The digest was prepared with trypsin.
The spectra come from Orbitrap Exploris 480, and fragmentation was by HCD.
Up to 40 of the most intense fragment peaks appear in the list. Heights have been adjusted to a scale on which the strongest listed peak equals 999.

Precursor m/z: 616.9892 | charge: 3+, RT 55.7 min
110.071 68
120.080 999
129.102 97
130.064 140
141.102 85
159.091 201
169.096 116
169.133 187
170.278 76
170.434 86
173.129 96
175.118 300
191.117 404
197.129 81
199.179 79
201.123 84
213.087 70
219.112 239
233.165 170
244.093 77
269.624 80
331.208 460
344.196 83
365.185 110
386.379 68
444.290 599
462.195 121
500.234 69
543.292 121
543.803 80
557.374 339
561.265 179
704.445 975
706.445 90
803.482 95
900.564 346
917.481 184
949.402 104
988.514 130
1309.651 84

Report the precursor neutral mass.
Neutral mass: 1847.946 Da; formula: (m/z − 1.00728) × 3.

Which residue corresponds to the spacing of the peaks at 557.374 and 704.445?
The spacing of 147.071 matches phenylalanine (F), whose residue mass is 147.068.

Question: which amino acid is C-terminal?
Arginine, R.

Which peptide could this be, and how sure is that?
1) AFENVWSDPVFLLGVR | 99%

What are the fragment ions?
  120.080 imm. F
  159.091 imm. W
  169.133 internal PV-CO
  175.118 y1
  191.117 a2
  197.129 internal PV
  213.087 internal DP
  219.112 b2
  244.093 internal EN
  331.208 y3
  344.196 internal PVF
  444.290 y4
  462.195 b4
  557.374 y5
  561.265 b5
  704.445 y6
  900.564 y8
  949.402 b8

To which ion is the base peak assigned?
m/z 120.080 = imm. F; the immonium ion of phenylalanine.

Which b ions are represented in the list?
b2, b4, b5 and b8.

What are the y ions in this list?
y1, y3, y4, y5, y6 and y8.

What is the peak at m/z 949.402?
Peak at m/z 949.402, assigned b8: the first 8 residues (AFENVWSD), charge 1+.